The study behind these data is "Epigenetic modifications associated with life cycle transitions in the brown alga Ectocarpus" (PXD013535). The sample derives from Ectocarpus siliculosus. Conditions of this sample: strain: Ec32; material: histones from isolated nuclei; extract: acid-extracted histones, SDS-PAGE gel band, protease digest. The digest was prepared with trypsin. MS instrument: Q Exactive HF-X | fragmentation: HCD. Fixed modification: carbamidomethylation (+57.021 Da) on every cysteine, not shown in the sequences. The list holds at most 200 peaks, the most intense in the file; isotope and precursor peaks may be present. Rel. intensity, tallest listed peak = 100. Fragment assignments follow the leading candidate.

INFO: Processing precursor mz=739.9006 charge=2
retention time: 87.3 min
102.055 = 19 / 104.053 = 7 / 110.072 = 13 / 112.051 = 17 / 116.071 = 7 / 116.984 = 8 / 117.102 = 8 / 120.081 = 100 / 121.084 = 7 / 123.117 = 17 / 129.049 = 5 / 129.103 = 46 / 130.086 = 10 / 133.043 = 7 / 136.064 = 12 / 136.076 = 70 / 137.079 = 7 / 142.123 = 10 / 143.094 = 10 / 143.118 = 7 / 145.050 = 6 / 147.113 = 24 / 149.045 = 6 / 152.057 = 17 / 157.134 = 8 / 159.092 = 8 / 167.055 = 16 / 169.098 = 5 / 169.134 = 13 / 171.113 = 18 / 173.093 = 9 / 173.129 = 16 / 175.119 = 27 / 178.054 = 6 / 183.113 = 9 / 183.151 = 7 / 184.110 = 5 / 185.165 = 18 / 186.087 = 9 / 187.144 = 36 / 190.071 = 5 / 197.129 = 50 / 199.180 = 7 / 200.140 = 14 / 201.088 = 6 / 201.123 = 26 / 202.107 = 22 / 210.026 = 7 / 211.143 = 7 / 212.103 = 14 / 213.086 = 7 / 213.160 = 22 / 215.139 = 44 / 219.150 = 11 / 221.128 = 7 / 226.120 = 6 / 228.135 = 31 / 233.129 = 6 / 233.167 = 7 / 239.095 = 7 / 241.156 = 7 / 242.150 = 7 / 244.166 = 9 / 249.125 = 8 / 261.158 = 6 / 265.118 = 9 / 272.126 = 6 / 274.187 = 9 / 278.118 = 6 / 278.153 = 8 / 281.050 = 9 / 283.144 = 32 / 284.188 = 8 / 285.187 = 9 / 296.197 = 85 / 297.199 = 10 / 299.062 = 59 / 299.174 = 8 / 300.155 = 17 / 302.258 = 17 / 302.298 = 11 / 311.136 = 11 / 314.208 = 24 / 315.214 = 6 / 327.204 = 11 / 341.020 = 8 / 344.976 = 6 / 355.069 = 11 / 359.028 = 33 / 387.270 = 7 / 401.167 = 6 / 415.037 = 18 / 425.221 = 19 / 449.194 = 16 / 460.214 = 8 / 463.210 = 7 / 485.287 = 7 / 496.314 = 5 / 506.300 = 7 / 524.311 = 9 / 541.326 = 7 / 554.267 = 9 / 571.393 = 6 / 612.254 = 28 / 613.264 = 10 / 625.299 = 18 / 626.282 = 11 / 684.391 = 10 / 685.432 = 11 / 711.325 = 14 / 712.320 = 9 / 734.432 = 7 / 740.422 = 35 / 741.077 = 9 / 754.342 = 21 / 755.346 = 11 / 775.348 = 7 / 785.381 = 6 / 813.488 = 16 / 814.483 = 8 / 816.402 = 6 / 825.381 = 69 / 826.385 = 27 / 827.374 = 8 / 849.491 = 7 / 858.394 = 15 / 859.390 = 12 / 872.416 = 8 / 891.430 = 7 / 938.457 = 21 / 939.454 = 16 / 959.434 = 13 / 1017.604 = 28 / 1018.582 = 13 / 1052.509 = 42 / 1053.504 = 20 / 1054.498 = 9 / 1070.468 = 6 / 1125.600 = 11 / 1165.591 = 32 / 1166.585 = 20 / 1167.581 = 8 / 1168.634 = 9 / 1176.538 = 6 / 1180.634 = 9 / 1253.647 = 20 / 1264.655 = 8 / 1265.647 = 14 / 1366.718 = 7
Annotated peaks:
102.055,immonium E
104.053,immonium M
120.081,immonium F
121.084,immonium F isotope
129.103,y1-H2O
130.086,y1-NH3
147.113,y1
187.144,a2
197.129,b2-H2O
215.139,b2
272.126,int(AEA)
278.153,y2
296.197,b3-H2O
297.199,b3-H2O isotope
314.208,b3
315.214,b3 isotope
327.204,int(VLN)
401.167,int(AEAE)
425.221,y3
524.311,b5-NH3
554.267,y4
625.299,y5
754.342,y6
755.346,y6 isotope
825.381,y7
826.385,y7 isotope
938.457,y8
939.454,y8 isotope
1052.509,y9
1053.504,y9 isotope
1165.591,y10
1166.585,y10 isotope
1167.581,y10 2nd isotope
1264.655,y11
Match: LTVLNIAEAEFMK
P(correct): 99%
PTMs: none | Elemental formula: C67H111N15O20S | Calculated monoisotopic mass: 1477.7851 Da | Error: +1.1 ppm | Intensity explained: 38% | Bond coverage: 11 of 12 | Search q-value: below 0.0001 | Residues the ladder does not order: L1-T2